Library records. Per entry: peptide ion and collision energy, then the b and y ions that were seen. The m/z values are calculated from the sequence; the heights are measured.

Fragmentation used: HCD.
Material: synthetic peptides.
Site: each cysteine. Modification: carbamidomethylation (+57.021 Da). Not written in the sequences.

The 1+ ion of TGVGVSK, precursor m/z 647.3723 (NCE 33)
147.113:25 = y1,
159.076:12 = b2,
234.145:93 = y2,
258.145:26 = b3,
315.166:100 = b4,
333.213:23 = y3,
390.235:72 = y4,
414.235:37 = b5,
489.303:25 = y5,
501.267:11 = b6,
546.325:16 = y6

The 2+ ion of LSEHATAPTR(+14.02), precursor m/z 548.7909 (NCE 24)
189.135:7 = y1,
201.123:5 = b2,
384.212:100 = y7++,
387.235:23 = y3,
448.733:44 = y8++,
458.272:28 = y4,
467.225:30 = b4,
492.249:50 = y9++,
538.262:46 = b5,
559.320:78 = y5,
630.357:70 = y6,
639.310:14 = b6,
710.347:16 = b7,
767.416:15 = y7,
896.458:8 = y8

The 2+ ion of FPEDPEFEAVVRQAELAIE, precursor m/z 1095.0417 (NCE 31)
245.128:26 = b2,
374.171:35 = b3,
489.198:100 = b4,
715.293:25 = b6,
850.946:20 = y15++,
862.362:19 = b7,
929.505:50 = y8,
991.404:13 = b8,
1021.515:16 = b18++,
1028.573:76 = y9,
1062.442:14 = b9,
1127.642:38 = y10,
1161.510:16 = b10,
1198.679:56 = y11,
1327.722:36 = y12,
1474.790:31 = y13,
1603.833:7 = y14,
1700.885:33 = y15,
1815.912:8 = y16

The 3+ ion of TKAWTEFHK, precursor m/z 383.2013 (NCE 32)
142.589:2 = y2++,
147.113:41 = y1,
216.124:10 = y3++,
230.150:18 = b2,
244.137:3 = b4++,
284.172:100 = y2,
301.187:22 = b3,
331.169:5 = y5++,
431.240:63 = y3,
459.727:4 = y7++,
523.775:4 = y8++,
560.283:37 = y4,
588.314:5 = b5,
661.330:71 = y5,
847.410:14 = y6,
918.447:8 = y7

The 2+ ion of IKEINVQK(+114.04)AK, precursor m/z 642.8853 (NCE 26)
147.113:10 = y1,
218.150:5 = y2,
242.186:28 = b2,
371.229:24 = b3,
460.288:7 = y3,
484.313:10 = b4,
522.296:2 = y8++,
569.833:3 = b9++,
586.343:57 = y9++,
588.346:21 = y4,
598.356:5 = b5,
687.415:15 = y5,
697.424:12 = b6,
801.458:46 = y6,
825.483:3 = b7,
914.542:37 = y7,
1043.584:100 = y8,
1067.621:5 = b8,
1138.658:8 = b9

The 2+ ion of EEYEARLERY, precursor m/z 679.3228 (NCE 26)
182.081:11 = y1,
259.092:14 = b2,
338.182:29 = y2,
404.227:55 = y6++,
422.156:6 = b3,
467.225:11 = y3,
468.749:10 = y7++,
550.280:100 = y8++,
580.309:12 = y4,
588.786:73 = b9++,
614.801:63 = y9++,
1020.463:25 = b8

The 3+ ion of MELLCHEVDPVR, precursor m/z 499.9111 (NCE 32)
175.119:25 = y1,
186.124:1 = y3++,
261.090:35 = b2,
274.187:1 = y2,
371.240:100 = y3,
374.174:5 = b3,
426.222:27 = y7++,
486.267:12 = y4,
487.258:3 = b4,
506.237:32 = y8++,
506.733:16 = b8++,
562.779:19 = y9++,
585.336:19 = y5,
619.322:34 = y10++,
683.843:17 = y11++,
714.378:24 = y6,
851.437:20 = y7,
1011.468:10 = y8,
1012.459:5 = b8,
1124.552:2 = y9

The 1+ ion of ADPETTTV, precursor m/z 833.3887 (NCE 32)
219.134:42 = y2,
284.124:22 = b3,
413.167:36 = b4,
421.229:19 = y4,
514.214:60 = b5,
615.262:32 = b6,
647.325:100 = y6,
716.310:19 = b7

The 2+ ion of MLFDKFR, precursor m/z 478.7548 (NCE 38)
175.119:30 = y1,
245.132:16 = b2,
322.187:14 = y2,
356.692:11 = y5++,
450.282:86 = y3,
565.309:55 = y4,
712.378:100 = y5,
825.462:32 = y6

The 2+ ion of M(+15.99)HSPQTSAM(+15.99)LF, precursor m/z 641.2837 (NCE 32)
166.086:48 = y1,
279.170:64 = y2,
285.102:45 = b2,
299.126:6 = b5++,
349.650:9 = b6++,
372.134:55 = b3,
393.166:15 = b7++,
426.206:15 = y3,
428.685:30 = b8++,
502.202:21 = b9++,
567.766:48 = y10++,
597.245:33 = b5,
698.293:21 = b6,
785.325:15 = b7,
856.362:100 = b8,
910.434:3 = y8,
1003.397:94 = b9,
1116.481:9 = b10

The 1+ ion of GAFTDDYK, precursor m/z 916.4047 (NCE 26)
276.134:15 = b3,
310.176:100 = y2,
377.182:14 = b4,
425.203:86 = y3,
492.209:7 = b5,
540.230:37 = y4,
607.236:73 = b6,
641.278:68 = y5,
770.299:72 = b7,
788.346:47 = y6,
859.383:10 = y7

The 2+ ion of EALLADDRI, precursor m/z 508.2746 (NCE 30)
132.102:3 = y1,
201.087:32 = b2,
288.203:6 = y2,
314.171:19 = b3,
351.693:4 = y6++,
403.230:26 = y3,
408.235:3 = y7++,
427.255:3 = b4,
518.257:31 = y4,
589.294:100 = y5,
702.378:59 = y6,
815.462:21 = y7,
886.499:2 = y8